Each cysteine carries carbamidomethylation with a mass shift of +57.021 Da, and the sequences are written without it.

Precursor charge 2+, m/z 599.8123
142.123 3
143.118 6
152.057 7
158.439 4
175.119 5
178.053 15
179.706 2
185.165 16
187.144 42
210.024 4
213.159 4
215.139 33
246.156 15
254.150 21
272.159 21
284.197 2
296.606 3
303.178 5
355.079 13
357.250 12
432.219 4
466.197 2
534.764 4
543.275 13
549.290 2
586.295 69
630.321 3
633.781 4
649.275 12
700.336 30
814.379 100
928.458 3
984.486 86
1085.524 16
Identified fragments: y1 +R (175.119), y2 +A (246.156), y5 +PNE (586.295), y6 +N (700.336), y7 +N (814.379), y9 +GI (984.486), y10 +T (1085.524), y10^2 (543.275), b2 +IT (215.139), b3 +G (272.159), b3-H2O (254.150), a2 (187.144)
Peptide call: ITGINNPNEAR (prob. 0.99)
Modified residues: none
Molecular formula: C49H83N17O18
Calculated mass: 1197.6102 Da
Error: -0.1 ppm
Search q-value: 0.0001
Source protein: Protein translocase subunit SecD (secD, P0AG91)
Protein positions: 408-418
Species: Escherichia coli
Measured neutral mass: 1197.610 Da
Residues whose order the peaks leave open: P7-E9

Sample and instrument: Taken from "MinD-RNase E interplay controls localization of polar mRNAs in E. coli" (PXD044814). The sample is from Escherichia coli. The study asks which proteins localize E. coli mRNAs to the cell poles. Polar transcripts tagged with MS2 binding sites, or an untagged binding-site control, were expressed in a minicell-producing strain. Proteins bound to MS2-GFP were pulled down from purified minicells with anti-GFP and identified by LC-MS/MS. Sample conditions: strain: chi1488 (minicell-producing); material: minicells (cell poles); extract: anti-GFP pull-down of MS2-GFP-bound RNA, on-bead tryptic digest. Proteins were proteolysed with trypsin. Which instrument? Q Exactive Plus. Where isotope peaks gave a fragment's charge, it was converted to its singly charged m/z.